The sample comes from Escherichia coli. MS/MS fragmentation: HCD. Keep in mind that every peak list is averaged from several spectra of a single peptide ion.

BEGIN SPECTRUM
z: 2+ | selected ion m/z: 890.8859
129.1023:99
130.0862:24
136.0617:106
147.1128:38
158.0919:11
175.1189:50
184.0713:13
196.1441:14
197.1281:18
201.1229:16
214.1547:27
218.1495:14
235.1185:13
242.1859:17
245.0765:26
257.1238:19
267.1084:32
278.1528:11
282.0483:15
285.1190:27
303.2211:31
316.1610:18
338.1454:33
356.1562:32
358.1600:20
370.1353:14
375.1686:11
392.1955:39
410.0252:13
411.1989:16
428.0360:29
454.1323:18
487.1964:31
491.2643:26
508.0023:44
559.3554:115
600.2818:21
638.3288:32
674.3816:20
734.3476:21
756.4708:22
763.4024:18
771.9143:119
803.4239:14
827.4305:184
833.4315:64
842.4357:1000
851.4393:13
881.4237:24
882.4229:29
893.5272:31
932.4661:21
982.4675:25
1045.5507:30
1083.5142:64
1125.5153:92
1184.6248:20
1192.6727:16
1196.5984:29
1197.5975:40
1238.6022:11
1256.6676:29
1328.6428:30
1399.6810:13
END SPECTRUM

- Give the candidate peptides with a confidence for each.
  1) NS(ph)TAMLTTFNEVNMK, probability 0.85
2) NST(ph)AMLTTFNEVNMK, probability 0.15
Localization is not certain.

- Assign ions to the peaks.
  y1-H2O at 129.1023 | y1-NH3 at 130.0862 | y1 at 147.1128 | b2-H3PO4 at 184.0713 | y2 at 278.1528 | b2 at 282.0483 | b3-H3PO4 at 285.1190 | b4-H3PO4 at 356.1562 | y3-NH3 at 375.1686 | y3 at 392.1955 | b4 at 454.1323 | b5-H3PO4 at 487.1964 | y4 at 491.2643 | b6-H3PO4 at 600.2818 | y6 at 734.3476 | y7 at 881.4237 | y8 at 982.4675 | y9 at 1083.5142 | y10 at 1196.5984 | y10 isotope at 1197.5975

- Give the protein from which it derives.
  Dihydrolipoyllysine-residue succinyltransferase component of 2-oxoglutarate dehydrogenase complex (sucB, P0AFG6), residues 197 to 211.

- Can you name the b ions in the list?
  b2 and b4.

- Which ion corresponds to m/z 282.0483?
  The peak at m/z 282.0483 is the ion b2, which here means the first 2 residues (NS), charge 1+.

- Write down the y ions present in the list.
  y1, y2, y3, y4, y6, y7, y8, y9 and y10.